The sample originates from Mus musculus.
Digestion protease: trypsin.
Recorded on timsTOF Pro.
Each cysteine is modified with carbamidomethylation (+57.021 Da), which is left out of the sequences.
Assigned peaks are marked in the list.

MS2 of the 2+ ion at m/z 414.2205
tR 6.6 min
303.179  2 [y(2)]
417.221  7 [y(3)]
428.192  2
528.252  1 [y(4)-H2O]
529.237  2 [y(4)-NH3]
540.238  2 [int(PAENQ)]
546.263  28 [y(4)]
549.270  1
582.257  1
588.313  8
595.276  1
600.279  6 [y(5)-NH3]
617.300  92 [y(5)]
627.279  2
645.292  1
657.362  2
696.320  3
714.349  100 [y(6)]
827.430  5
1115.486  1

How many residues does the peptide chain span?
7 amino acid residues.

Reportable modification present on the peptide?
No, nothing to report.

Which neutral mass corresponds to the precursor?
Neutral mass = 2 × (m/z − 1.00728) = 826.426 Da.

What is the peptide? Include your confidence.
1. LPAENQR | secure

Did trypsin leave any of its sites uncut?
Zero missed sites.